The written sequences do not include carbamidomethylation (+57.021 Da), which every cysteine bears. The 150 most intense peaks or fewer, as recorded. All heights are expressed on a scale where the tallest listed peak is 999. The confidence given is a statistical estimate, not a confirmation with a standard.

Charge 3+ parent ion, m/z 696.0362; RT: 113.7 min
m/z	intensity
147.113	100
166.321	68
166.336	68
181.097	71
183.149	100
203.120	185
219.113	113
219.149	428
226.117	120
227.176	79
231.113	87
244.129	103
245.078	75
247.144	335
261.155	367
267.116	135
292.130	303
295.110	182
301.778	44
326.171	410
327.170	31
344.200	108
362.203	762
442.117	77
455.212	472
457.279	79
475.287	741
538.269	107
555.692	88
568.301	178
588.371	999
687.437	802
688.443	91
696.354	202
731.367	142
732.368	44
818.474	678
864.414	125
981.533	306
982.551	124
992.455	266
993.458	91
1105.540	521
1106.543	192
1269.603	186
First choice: FVYQPLDELYMVLITNK
Match confidence: secure, 99%
Close rivals: n/a
Elemental formula: C99H152N20O27S | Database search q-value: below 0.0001 | Protein match: Coatomer subunit delta (SMACR_01924, A0A8S8ZHH7) | Organism: Sordaria macrospora
Assignments: y5 588.371 | y6 687.437 | y3 362.203 | y4 475.287 | y7 818.474 | b9 1105.540 | int PLDE 455.212 | a2 219.149 | int PLD 326.171 | y2 261.155 | b2 247.144 | y8 981.533 | int YQ 292.130 | b8 992.455 | b9 isotope 1106.543 | int MV-CO 203.120 | int YM 295.110 | int PLDEL 568.301 | b6-NH3 731.367 | int YM-CO 267.116 | int QP 226.117 | int MVL 344.200 | b4 538.269 | y2-NH3 244.129 | y1 147.113 | y6 isotope 688.443 | b8 isotope 993.458 | int MV 231.113 | int LI 227.176 | y4-H2O 457.279 | int DE 245.078 | b6-NH3 isotope 732.368

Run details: Origin (species): Sordaria macrospora. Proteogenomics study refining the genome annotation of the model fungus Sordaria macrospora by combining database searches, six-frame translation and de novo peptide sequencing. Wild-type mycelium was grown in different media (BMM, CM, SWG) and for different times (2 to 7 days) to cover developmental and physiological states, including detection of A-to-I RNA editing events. The sample: strain: R19027 (wild type); genotype: wild type; genome: PRJNA391581; material: mycelium; time: 7 days; medium: BMM liquid medium; method: trypsin digestion, pH 8. Digestion protease: trypsin.